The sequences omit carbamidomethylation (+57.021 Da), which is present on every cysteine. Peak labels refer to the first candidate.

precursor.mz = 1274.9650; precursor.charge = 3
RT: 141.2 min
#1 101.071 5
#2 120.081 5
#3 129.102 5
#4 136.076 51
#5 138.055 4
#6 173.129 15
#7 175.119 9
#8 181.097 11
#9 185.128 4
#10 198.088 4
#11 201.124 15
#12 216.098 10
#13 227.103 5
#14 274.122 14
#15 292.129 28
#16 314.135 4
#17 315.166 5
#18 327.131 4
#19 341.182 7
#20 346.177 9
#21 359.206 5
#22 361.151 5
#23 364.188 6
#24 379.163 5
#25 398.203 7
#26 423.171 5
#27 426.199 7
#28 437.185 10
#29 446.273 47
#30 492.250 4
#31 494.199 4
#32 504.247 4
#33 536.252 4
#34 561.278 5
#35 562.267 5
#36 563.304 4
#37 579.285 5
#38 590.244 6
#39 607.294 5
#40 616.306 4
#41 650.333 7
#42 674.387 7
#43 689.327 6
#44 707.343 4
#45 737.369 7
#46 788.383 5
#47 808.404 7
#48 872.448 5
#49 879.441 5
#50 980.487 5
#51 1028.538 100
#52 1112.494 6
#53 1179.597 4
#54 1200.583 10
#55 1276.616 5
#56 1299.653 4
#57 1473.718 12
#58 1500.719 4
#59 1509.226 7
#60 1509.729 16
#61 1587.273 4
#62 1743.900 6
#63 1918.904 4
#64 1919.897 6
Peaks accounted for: y1 175.119; y4 446.273; y6 674.387; y9 1028.538; y11 1200.583; y12 1299.653; y12(2+) 650.333; y17 1743.900; y17(2+) 872.448; y27(2+) 1473.718; y28(2+) 1509.226; y30(2+) 1587.273; b2 201.124; b3 364.188; b4 492.250; b5 579.285; b7 707.343; y28-NH3(2+) 1500.719; b3-H2O 346.177; b7-H2O 689.327; a2 173.129; int QS-H2O 198.088; int QS 216.098; int PE 227.103; int YQ 292.129; int PES 314.135; int SAGV 315.166; int YQS-H2O 361.151; int YQS 379.163; int PESFE 590.244; immonium Q 101.071; immonium F 120.081; immonium Y 136.076; y28(2+) M+1 1509.729
Peptide call: SLYQSAGVAPESFEYIEAHGTGTKVGDPQELN(deam)GITR
Probability: 0.90
Error: +9.1 ppm; Intensity explained: 72%; Protein: Fatty acid synthase (FASN, P49327); Residues: 275-310; Taxon: Homo sapiens; Observed mass: 3821.873 Da

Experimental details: Organism: Homo sapiens. Sample details: material: breast tumour tissue (FFPE) spiked with super-SILAC mix. Enzyme used for proteolysis: trypsin. Which fragmentation method? HCD.